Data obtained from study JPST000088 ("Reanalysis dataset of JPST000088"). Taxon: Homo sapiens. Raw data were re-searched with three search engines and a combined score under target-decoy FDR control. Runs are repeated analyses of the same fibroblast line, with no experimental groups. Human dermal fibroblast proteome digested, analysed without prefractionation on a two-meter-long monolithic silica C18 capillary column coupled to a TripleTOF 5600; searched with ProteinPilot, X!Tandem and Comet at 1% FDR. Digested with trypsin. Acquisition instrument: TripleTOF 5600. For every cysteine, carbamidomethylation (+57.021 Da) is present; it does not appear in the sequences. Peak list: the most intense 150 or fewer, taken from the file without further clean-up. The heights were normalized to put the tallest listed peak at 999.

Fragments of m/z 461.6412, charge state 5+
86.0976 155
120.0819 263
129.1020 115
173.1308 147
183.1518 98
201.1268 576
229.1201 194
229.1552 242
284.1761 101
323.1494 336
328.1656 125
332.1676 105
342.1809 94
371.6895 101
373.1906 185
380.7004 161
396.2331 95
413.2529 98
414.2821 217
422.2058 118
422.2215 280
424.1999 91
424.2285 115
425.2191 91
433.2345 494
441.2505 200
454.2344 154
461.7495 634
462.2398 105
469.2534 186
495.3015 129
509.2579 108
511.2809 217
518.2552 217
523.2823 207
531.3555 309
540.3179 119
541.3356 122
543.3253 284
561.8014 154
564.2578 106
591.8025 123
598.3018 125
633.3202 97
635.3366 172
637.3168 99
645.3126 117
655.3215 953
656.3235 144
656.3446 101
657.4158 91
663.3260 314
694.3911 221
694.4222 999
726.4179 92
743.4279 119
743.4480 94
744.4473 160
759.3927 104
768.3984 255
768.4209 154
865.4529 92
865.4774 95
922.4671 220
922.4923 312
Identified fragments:
86.0976,immonium L/I
120.0819,immonium F
129.1020,y1-H2O
173.1308,internal TV-CO
201.1268,internal TV
284.1761,y2
323.1494,b3
328.1656,y7(2+)
332.1676,b7(2+)
371.6895,b8-H2O(2+)
373.1906,internal PFQ
380.7004,b8(2+)
422.2215,b4
424.2285,y9-H2O(2+)
433.2345,y9(2+)
454.2344,b9(2+)
469.2534,y5
509.2579,b10-H2O(2+)
511.2809,y11(2+)
518.2552,b10(2+)
561.8014,y12(2+)
591.8025,b11(2+)
598.3018,y6
633.3202,b12-H2O(2+)
635.3366,y13(2+)
637.3168,y7-H2O
645.3126,b7-H2O
655.3215,y7
656.3235,y7 iso1
663.3260,b7
768.3984,y8
865.4529,y9
922.4671,y10
Top hit: GQHVPGSPFQFTVGPLGEGGAHK
Conf.: very strong
Competing matches: none found
PTMs: none; Elemental formula: C104H154N30O30; Calculated mass: 2303.1447 Da; Error: +10.8 ppm; Intensity explained: 53%; Bond coverage: 15 of 22; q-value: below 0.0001